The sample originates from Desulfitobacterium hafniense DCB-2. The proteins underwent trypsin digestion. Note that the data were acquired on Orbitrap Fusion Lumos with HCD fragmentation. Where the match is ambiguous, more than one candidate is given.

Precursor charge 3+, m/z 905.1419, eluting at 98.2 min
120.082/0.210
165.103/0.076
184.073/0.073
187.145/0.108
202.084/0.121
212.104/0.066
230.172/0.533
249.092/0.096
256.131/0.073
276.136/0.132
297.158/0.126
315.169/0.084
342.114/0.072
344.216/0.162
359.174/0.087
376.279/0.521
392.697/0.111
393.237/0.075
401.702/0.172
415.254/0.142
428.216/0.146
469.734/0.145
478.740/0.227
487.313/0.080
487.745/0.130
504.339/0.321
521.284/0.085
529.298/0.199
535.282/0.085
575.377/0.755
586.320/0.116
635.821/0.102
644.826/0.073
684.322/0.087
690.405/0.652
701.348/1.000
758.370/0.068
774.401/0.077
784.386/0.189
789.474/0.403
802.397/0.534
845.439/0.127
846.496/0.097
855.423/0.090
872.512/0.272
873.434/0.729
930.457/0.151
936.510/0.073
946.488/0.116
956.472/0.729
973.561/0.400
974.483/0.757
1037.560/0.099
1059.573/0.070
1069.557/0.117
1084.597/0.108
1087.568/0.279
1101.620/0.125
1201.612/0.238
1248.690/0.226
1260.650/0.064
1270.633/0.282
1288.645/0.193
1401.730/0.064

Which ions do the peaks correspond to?
- y1 +K[+229.1629], 376.279
- y2 +Q, 504.339
- y3 +A, 575.377
- y4 +D, 690.405
- y5 +V, 789.474
- y6 +M[+15.9949], 936.510
- y7 +T, 1037.560
- b1 +[+229.1629]-N, 344.216
- b2 +A, 415.254
- b3 +N, 529.298
- b4 +G, 586.320
- b5 +D, 701.348
- b6 +T, 802.397
- b7 +A, 873.434
- b8 +T, 974.483
- b9 +L, 1087.568
- b10 +N, 1201.612
- b11 +S, 1288.645
- b12 +I, 1401.730
- y2-NH3, 487.313
- y6-CH4SO, 872.512
- y7-CH4SO, 973.561
- y8-CH4SO, 1101.620
- y9-CH4SO, 1248.690
- b5-NH3, 684.322
- b6-H2O, 784.386
- b7-H2O, 855.423
- b8-H2O, 956.472
- b9-H2O, 1069.557
- b11-H2O, 1270.633
- a6, 774.401
- a7, 845.439
- a8, 946.488
- a9, 1059.573
- a11, 1260.650
- NS-H2O internal, 184.073
- NS internal, 202.084
- TM[+15.9949] internal, 249.092
- FQ internal, 276.136
- LNS-H2O internal, 297.158
- LNS internal, 315.169
- F immonium, 120.082
- cleaved tag, 230.172

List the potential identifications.
[+229.1629]-NANGDTATLNSIFQTM[+15.9949]VDAQK[+229.1629] (confident)

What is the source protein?
ABC transporter substrate-binding protein (Dhaf_1947, B8FR72), residues 75 to 95.

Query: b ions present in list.
b1, b2, b3, b4, b5, b6, b7, b8, b9, b10, b11 and b12.

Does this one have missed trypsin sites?
None.

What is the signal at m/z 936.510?
The m/z 936.510 peak is y6, meaning the last 6 residues (MVDAQK), charge 1+.